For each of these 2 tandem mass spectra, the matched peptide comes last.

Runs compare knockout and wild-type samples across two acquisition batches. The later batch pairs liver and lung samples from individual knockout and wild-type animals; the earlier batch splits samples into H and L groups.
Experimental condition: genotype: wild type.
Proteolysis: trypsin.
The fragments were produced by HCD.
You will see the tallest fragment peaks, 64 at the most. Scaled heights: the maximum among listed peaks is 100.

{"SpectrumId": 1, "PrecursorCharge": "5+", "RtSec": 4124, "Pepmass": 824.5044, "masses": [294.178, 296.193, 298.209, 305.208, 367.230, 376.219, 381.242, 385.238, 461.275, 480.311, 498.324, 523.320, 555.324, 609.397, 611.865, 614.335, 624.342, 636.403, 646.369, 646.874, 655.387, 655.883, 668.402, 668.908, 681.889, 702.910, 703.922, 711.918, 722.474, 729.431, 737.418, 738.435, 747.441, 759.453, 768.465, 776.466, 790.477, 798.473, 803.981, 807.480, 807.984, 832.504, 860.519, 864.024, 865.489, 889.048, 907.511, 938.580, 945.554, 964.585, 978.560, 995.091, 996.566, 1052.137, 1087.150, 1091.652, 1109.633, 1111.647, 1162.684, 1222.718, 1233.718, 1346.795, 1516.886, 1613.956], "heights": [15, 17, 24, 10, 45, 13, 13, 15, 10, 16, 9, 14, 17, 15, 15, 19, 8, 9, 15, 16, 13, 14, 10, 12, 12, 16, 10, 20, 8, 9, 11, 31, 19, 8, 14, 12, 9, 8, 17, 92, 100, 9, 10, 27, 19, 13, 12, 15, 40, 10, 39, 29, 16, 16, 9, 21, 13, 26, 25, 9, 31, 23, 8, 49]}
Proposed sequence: LAISIPNRVFPITALILLALVYLPGILAAILQLYRGTK (0.90)
Molecular formula: C199H333N47O46; Explained intensity: 69%; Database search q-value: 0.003; Residues whose order the peaks leave open: L1-I3, P6-V9, P11-T13, A19-L20, G25-I26, R35-K38
Ion assignments: y4 = 461.275, y5 = 624.342, y6 = 737.418, y7 = 865.489, y8 = 978.560, y9 = 1091.652, y10 = 1162.684, y11 = 1233.718, y12 = 1346.795, y14 = 1516.886, y15 = 1613.956, y15(2+) = 807.480, y16(2+) = 864.024, y17(2+) = 945.554, y18(2+) = 995.091, y20(2+) = 1087.150, b3 = 298.209, b4 = 385.238, b5 = 498.324, b9 = 964.585, b10 = 1111.647, b13(2+) = 711.918, b14(2+) = 747.441, b15(2+) = 803.981, b16(2+) = 860.519, y15-18(2+) = 798.473, b4-18 = 367.230, b5-18 = 480.311, b13-18(2+) = 702.910, b14-18(2+) = 738.435, LVY internal = 376.219, PGILAA internal = 523.320, PNRVF internal = 614.335, y15(2+) isotope = 807.984

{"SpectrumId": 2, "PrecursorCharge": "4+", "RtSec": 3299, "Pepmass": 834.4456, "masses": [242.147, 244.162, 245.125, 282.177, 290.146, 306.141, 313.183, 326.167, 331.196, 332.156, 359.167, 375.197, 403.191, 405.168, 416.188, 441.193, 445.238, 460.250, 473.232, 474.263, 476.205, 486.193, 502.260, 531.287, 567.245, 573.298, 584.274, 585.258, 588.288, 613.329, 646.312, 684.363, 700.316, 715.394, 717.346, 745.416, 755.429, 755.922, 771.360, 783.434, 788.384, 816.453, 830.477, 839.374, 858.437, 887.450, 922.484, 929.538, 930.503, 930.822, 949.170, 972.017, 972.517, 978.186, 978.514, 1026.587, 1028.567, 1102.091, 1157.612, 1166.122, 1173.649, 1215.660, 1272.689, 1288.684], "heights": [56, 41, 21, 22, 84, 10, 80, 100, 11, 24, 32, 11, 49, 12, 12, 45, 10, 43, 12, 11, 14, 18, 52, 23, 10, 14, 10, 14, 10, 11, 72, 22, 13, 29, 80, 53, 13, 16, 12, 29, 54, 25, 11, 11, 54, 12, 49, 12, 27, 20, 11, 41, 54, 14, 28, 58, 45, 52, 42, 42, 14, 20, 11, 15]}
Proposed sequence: AFAISGPFNVQFLVKGNDVLVIEC[Carbamidomethyl]NLRASR (0.90)
Molecular formula: C150H240N42O42S; Explained intensity: 34%; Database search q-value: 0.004; Residues whose order the peaks leave open: A1-A3, G6-F8, G16-D18, V19-R30
Ion assignments: y12(2+) = 715.394, y15(2+) = 858.437, y16(2+) = 922.484, y17(2+) = 972.017, y18(2+) = 1028.567, y19(2+) = 1102.091, y20(2+) = 1166.122, y21(2+) = 1215.660, y22(2+) = 1272.689, y25(3+) = 949.170, y26(3+) = 978.186, b3 = 290.146, y2-17 = 245.125, y20-17(2+) = 1157.612, b17-17(2+) = 887.450, PFN internal = 359.167, VQF internal = 375.197, GPFN internal = 416.188, y17(2+) isotope = 972.517, y26(3+) isotope = 978.514